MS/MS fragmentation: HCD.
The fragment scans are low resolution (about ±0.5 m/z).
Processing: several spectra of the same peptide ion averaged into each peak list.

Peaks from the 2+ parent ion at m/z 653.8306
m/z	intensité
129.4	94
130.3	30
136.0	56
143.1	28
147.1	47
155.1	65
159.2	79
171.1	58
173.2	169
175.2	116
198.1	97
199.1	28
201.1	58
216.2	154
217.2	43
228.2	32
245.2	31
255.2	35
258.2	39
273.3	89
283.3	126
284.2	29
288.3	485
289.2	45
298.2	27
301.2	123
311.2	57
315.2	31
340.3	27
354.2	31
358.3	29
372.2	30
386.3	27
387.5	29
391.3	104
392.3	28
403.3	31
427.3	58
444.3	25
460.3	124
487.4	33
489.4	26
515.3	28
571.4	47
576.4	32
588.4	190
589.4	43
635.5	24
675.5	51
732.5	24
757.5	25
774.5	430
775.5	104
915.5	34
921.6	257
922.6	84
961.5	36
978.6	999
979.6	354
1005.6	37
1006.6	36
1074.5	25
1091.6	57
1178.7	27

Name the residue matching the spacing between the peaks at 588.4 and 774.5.
Observed difference: 186.1. Matching residue: tryptophan (W). Residue mass: 186.1.

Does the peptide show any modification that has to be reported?
No.

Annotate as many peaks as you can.
175.2 is y1, 288.3 is y2, 403.3 is y3, 460.3 is y4, 588.4 is y5, 774.5 is y6, 921.6 is y7, 978.6 is y8, 1091.6 is y9, 1178.7 is y10, 216.2 is b3, 571.4 is y5-NH3, 757.5 is y6-NH3, 961.5 is y8-NH3, 198.1 is b3-H2O, 311.2 is b4-H2O, 515.3 is b6-H2O, 301.2 is a4, 358.3 is a5, 159.2 is imm W, 589.4 is y5 iso1, 775.5 is y6 iso1, 922.6 is y7 iso1, 979.6 is y8 iso1

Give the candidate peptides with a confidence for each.
GASIGFWQGDIR (near certain, 99%)

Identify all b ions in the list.
b3.

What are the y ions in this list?
y1, y2, y3, y4, y5, y6, y7, y8, y9 and y10.

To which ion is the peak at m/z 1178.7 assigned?
m/z 1178.7 is y10: the last 10 residues (SIGFWQGDIR), charge 1+.